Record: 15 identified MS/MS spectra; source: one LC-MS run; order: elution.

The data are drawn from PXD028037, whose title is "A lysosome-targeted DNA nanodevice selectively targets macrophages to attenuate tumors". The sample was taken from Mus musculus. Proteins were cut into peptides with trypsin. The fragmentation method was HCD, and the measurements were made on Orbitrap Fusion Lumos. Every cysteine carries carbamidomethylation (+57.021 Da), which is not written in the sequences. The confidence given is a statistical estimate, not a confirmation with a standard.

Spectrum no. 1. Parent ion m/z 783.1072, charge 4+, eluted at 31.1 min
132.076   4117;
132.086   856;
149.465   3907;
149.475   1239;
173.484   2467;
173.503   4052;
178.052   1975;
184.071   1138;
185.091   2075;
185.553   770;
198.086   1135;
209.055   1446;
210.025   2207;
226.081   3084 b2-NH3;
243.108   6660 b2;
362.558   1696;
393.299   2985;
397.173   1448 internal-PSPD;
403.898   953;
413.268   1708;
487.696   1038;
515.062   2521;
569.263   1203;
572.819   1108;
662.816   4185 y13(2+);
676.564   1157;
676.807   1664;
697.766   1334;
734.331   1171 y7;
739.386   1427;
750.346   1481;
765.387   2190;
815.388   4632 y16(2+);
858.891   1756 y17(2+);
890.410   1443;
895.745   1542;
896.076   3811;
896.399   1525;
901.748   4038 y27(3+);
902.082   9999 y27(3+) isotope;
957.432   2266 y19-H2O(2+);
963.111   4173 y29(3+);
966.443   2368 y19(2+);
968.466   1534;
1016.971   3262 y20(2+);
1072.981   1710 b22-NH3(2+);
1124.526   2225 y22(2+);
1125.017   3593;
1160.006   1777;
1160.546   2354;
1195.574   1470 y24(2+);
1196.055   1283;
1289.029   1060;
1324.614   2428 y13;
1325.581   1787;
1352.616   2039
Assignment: NQPSPDTAASQTQSSPAHPSATPHGQESGEK
Match confidence: fairly high, 90%
Elemental formula: C127H197N41O52 | Neutral mass: 3128.400 Da

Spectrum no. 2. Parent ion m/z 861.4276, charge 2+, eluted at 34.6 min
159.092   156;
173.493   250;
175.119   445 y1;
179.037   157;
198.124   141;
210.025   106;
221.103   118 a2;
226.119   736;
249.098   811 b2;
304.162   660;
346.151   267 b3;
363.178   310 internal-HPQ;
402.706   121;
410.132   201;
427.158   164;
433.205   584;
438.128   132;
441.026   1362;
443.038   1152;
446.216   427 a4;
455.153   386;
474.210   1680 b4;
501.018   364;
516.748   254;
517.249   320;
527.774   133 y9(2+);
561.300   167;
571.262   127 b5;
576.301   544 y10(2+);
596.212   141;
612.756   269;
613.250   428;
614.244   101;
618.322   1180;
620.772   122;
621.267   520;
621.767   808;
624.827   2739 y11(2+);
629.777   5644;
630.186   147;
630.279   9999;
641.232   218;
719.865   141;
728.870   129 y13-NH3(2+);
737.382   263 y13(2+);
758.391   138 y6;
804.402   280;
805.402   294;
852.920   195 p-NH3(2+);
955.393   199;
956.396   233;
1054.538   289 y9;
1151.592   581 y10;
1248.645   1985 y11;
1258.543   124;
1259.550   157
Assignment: [Gln->pyro-Glu]-QHPQPPPAQNQNQVR
Match confidence: high, 99%
Elemental formula: C73H112N26O23 | Neutral mass: 1720.841 Da

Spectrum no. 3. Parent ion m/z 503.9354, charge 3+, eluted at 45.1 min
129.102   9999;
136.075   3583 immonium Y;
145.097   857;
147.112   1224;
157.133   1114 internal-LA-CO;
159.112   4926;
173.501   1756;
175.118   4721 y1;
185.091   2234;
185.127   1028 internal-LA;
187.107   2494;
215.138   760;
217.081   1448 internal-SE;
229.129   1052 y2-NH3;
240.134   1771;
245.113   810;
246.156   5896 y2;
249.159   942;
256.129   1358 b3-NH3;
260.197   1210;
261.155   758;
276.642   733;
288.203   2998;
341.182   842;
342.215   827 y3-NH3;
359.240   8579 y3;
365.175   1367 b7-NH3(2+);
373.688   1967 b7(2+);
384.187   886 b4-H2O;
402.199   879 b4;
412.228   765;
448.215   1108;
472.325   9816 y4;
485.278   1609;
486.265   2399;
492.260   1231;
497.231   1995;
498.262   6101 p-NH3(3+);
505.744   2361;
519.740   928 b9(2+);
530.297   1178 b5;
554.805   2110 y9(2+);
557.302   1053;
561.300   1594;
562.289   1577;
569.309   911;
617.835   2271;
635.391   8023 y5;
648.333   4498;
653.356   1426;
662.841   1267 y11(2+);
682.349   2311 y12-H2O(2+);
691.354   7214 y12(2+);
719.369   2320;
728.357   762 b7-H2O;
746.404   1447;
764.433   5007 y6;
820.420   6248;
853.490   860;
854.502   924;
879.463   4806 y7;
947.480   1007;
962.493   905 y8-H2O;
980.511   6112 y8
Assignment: KGSEKTDEYLLAR
Match confidence: high, 99%
Elemental formula: C65H108N18O23 | Neutral mass: 1508.784 Da

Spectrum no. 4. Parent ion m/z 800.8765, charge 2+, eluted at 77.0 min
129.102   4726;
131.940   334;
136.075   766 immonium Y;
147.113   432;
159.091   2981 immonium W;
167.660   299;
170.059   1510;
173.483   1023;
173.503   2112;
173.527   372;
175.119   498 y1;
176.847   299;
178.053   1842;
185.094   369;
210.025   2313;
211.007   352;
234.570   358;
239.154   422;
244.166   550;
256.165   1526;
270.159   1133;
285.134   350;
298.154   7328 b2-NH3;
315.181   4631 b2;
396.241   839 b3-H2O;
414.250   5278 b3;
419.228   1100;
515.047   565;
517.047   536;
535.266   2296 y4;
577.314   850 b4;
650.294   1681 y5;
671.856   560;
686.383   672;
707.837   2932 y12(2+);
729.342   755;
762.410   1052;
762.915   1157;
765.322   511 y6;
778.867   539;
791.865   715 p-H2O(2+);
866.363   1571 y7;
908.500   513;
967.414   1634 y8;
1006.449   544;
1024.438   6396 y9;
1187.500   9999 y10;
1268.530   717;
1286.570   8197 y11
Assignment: WKVYGTTDDLCSR
Match confidence: high, 99%
Elemental formula: C69H105N19O23S | Neutral mass: 1599.738 Da

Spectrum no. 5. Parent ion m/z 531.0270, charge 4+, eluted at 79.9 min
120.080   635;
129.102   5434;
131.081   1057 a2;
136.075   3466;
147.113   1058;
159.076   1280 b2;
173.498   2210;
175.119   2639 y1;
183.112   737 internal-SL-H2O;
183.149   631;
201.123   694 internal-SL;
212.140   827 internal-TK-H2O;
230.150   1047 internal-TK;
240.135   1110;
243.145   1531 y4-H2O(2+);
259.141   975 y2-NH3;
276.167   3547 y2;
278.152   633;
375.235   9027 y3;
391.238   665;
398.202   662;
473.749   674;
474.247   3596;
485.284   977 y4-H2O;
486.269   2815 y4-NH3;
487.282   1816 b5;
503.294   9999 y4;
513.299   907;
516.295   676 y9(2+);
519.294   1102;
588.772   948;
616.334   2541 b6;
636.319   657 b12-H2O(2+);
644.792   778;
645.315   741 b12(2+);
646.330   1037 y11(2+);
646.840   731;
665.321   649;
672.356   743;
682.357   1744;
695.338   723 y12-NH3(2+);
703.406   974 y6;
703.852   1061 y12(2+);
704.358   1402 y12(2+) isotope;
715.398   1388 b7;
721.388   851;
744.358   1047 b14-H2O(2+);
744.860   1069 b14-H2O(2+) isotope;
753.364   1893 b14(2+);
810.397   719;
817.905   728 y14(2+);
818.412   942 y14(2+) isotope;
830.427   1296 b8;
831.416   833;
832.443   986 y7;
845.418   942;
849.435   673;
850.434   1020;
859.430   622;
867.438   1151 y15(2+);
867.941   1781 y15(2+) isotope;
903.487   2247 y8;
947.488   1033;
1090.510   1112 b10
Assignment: ASTKVEVDMEKAESLQVTR
Match confidence: high, 99%
Elemental formula: C88H153N25O33S | Neutral mass: 2120.079 Da
Another precursor seems to contribute: ESYYQLMK [z=2] - 147.11 -> y1; 278.15 -> y2; 391.24 -> y3; 519.29 -> y4; 682.36 -> y5; 845.42 -> y6

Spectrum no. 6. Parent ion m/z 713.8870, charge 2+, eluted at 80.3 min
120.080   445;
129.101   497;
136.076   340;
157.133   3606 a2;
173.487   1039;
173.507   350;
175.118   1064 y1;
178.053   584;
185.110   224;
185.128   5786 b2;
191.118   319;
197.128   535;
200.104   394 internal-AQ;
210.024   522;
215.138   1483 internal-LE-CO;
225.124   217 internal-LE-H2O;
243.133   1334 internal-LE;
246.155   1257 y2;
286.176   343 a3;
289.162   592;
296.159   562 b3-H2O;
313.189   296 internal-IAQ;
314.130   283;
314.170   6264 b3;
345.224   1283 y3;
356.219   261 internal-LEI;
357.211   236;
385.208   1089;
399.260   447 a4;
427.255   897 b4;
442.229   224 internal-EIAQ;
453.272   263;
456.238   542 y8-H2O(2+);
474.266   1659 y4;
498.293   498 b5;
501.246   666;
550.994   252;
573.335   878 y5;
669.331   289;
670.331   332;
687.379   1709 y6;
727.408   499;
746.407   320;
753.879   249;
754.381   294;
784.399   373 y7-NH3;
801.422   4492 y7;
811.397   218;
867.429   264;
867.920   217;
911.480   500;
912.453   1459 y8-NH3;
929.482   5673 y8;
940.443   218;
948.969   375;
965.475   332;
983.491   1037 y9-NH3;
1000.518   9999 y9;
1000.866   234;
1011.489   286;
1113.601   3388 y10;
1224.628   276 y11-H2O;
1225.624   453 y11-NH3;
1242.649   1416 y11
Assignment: ALEIAQNNVEVAR
Match confidence: high, 99%
Elemental formula: C60H103N19O21 | Neutral mass: 1425.759 Da

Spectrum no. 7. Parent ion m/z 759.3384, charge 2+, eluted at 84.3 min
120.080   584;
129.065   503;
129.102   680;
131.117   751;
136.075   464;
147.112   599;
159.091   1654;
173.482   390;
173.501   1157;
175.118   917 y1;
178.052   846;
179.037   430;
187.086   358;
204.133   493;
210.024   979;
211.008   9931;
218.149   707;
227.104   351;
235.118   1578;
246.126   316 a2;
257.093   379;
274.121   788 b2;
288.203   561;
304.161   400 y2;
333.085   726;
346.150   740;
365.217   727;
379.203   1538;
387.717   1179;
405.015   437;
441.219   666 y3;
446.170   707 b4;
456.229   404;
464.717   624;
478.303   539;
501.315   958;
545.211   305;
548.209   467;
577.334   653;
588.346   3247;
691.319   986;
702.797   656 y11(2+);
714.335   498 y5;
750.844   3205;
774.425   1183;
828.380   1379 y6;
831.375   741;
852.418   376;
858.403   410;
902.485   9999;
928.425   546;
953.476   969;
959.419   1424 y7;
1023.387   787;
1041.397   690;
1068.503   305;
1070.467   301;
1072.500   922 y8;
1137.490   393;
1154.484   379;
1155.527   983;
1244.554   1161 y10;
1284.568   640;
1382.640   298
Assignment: LCGDLMNCLHER
Match confidence: fairly high, 90%
Elemental formula: C60H100N20O20S3 | Neutral mass: 1516.662 Da

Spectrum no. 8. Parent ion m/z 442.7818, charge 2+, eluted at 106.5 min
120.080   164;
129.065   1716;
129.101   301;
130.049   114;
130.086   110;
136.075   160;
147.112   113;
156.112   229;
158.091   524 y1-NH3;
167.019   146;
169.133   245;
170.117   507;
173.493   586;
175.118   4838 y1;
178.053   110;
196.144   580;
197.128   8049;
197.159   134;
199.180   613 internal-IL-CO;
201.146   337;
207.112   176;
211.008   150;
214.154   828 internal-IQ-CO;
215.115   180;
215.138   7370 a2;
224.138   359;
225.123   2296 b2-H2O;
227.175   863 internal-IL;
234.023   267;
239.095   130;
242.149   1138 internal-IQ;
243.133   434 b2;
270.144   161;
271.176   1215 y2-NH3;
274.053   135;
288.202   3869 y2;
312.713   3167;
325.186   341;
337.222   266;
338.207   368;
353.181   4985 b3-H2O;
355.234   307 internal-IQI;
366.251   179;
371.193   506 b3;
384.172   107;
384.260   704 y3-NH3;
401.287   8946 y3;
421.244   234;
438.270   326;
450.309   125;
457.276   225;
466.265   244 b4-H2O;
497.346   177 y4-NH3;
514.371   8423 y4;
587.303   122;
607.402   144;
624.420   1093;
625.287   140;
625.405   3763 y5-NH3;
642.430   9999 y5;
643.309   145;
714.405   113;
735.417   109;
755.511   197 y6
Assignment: EIQILLR
Match confidence: high, 99%
Elemental formula: C40H73N11O11 | Neutral mass: 883.549 Da

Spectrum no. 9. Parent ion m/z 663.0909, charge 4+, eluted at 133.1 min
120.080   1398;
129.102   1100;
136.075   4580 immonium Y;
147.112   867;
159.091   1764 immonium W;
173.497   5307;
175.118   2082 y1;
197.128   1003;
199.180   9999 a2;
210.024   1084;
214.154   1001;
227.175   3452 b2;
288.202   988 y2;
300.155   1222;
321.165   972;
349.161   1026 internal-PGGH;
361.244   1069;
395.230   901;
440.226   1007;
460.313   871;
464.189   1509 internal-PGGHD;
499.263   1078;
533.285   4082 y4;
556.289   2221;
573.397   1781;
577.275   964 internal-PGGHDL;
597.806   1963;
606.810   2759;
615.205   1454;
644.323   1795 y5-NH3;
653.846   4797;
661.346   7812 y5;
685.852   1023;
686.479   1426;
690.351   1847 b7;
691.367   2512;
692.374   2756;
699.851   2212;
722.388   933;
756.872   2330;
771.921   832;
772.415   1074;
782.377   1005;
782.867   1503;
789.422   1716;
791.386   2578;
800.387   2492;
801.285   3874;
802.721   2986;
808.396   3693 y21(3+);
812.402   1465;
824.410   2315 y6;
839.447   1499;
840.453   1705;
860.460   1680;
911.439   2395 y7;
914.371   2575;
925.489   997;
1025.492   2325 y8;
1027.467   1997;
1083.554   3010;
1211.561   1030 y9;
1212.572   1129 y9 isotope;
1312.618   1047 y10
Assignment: LLPGGHDLLVAHNTWNSYQNMLR
Match confidence: high, 99%
Elemental formula: C118H181N35O33S | Neutral mass: 2648.334 Da

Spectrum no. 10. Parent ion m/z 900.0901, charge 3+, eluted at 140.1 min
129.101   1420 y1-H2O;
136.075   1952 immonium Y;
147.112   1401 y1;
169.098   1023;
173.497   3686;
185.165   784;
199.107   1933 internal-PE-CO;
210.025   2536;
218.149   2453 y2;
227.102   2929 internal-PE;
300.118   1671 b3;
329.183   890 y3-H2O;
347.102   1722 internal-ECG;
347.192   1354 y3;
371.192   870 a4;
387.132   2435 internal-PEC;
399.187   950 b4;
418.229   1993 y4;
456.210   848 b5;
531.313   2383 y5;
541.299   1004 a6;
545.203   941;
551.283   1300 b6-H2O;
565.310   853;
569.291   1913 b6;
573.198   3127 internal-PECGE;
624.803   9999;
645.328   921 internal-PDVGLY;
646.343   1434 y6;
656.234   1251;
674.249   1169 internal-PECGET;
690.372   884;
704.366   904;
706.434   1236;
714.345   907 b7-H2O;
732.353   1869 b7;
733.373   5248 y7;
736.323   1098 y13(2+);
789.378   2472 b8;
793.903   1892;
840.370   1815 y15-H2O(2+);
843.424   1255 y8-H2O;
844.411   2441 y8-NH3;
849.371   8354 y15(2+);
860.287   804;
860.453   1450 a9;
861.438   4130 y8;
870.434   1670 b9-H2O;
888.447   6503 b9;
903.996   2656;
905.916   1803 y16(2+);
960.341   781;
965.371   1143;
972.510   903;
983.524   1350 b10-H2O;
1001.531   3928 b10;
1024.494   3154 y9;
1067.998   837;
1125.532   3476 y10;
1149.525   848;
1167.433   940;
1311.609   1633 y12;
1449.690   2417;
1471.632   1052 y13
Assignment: SPDVGLYGVIPECGETYQSDLAEAK
Match confidence: high, 99%
Elemental formula: C117H180N28O43S | Neutral mass: 2697.248 Da

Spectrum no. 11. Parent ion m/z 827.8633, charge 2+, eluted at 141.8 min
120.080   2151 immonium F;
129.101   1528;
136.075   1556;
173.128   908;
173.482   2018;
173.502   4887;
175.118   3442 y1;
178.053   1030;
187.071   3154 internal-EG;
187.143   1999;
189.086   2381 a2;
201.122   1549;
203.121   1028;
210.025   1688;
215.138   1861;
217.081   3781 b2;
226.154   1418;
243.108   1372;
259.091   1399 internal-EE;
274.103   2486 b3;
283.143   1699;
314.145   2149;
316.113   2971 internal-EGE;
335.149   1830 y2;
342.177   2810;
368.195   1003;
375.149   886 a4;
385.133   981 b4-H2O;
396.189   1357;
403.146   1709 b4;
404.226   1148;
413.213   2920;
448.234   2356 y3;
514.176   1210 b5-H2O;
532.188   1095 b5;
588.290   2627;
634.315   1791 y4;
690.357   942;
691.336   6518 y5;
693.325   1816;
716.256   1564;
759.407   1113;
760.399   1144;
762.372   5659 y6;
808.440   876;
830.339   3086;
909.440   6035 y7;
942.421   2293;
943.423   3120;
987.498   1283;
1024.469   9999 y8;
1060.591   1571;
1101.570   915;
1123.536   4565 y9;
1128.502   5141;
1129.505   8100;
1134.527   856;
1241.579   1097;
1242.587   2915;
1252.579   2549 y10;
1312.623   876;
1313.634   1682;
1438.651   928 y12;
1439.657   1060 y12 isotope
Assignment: SEGEEVDFAGWLCR
Match confidence: high, 99%
Elemental formula: C71H103N19O25S | Neutral mass: 1653.712 Da

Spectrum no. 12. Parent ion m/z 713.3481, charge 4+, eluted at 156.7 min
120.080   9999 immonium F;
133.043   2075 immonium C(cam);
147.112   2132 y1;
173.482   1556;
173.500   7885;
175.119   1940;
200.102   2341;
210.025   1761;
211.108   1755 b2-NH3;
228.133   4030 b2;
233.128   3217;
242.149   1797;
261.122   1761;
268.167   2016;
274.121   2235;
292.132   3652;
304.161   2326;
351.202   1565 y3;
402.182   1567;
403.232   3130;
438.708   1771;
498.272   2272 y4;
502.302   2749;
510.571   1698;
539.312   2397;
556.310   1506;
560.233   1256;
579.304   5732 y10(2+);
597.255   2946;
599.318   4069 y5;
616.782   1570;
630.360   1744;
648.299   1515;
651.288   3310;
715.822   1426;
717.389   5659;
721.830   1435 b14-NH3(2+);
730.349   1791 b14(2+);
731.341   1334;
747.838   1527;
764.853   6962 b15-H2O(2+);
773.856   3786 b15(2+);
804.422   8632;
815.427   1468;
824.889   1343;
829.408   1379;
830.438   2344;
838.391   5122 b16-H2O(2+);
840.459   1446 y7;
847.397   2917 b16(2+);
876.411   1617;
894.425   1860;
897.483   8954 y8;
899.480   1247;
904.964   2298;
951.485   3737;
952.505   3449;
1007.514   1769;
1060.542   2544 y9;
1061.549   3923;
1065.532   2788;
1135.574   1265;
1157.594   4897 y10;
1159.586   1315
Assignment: VQGGCDGTHPHLSLSFPYGQLTFGFK
Match confidence: fairly high, 90%
Elemental formula: C130H188N34O37S | Neutral mass: 2849.363 Da

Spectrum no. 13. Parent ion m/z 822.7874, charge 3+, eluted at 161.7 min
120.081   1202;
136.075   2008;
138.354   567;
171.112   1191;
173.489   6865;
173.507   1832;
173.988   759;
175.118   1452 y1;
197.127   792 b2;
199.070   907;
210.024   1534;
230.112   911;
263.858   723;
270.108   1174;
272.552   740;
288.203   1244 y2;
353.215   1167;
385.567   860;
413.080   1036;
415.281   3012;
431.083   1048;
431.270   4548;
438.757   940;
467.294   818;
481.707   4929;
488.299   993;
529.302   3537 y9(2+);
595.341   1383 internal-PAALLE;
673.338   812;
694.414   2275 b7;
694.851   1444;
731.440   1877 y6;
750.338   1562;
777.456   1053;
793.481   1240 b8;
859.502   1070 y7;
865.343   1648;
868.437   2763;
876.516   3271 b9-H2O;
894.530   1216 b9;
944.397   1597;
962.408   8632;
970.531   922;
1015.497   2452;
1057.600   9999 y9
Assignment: VPAALLEVTVADTEPTQTQTLLR
Match confidence: fairly high, 90%
Elemental formula: C108H184N28O37 | Neutral mass: 2465.340 Da

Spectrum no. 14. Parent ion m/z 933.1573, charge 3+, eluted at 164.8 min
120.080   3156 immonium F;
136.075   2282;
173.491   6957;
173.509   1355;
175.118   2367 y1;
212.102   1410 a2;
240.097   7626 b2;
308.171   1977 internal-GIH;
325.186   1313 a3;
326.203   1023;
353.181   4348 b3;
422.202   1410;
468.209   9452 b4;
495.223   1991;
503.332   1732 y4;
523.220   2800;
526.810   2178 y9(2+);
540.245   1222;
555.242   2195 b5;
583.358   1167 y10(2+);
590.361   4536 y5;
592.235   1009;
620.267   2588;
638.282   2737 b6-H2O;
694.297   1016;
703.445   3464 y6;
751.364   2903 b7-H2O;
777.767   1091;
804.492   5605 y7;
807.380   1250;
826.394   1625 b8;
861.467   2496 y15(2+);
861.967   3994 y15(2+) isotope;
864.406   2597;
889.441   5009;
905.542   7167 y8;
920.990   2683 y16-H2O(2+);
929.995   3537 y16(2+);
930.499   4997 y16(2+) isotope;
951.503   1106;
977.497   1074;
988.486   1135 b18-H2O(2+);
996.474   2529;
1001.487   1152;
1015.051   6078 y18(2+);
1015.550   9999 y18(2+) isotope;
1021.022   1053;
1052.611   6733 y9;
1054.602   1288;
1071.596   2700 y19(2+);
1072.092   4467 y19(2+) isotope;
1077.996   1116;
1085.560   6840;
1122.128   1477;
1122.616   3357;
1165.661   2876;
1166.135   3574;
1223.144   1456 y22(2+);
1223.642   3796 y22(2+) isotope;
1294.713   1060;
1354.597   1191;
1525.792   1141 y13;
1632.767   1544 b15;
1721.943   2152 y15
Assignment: [Gln->pyro-Glu]-QQLDSTIGIHPVCAEIFTTLSVTKR
Match confidence: high, 99%
Elemental formula: C123H201N33O39S | Neutral mass: 2796.450 Da

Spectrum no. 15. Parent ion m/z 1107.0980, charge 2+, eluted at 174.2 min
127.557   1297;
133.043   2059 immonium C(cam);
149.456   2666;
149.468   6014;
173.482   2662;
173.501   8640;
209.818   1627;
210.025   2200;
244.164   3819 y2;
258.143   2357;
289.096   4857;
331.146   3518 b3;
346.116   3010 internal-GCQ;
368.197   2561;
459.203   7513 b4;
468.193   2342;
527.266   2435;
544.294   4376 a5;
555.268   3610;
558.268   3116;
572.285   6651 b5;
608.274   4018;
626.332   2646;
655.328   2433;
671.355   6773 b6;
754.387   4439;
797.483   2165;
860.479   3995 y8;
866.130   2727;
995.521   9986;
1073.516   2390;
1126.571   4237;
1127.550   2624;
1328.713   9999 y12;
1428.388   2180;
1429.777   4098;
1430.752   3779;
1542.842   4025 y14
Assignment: LGCQIVLTPELEGVEFALPK
Match confidence: fairly high, 90%
Elemental formula: C101H165N23O30S | Neutral mass: 2212.181 Da